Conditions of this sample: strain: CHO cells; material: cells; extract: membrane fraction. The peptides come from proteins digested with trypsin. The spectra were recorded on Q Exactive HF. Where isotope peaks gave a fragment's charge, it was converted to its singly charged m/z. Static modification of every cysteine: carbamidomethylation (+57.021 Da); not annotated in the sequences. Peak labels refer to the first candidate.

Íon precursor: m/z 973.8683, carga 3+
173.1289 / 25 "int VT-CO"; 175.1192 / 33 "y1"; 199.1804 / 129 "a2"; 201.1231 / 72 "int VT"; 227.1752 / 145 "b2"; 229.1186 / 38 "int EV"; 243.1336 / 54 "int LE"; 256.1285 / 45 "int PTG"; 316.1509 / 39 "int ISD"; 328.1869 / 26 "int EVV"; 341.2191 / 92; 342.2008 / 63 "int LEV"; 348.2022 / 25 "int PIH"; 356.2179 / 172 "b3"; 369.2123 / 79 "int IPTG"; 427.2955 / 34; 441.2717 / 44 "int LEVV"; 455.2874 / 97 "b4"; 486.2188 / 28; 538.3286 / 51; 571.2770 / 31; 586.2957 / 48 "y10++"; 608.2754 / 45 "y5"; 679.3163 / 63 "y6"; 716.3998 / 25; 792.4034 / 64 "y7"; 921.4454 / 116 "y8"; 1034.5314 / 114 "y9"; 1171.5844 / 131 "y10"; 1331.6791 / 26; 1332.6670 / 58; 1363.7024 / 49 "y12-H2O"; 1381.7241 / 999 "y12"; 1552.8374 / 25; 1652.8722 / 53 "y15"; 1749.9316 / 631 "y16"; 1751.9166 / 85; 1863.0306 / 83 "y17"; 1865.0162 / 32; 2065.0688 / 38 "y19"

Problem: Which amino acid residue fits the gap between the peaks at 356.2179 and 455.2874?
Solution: Taking the difference yields 99.0695, in agreement with valine (V), residue mass 99.0684.

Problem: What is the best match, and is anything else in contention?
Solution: LLEVVTSISDIPTGIPIHLELASMTNR
Match confidence: 0.99

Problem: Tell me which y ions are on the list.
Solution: y1, y5, y6, y7, y8, y9, y10, y12, y15, y16, y17 and y19.

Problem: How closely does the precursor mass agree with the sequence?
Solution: The error is +1.5 ppm, given a calculated m/z of 973.8668.

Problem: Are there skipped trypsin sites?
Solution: Missed cleavages: none.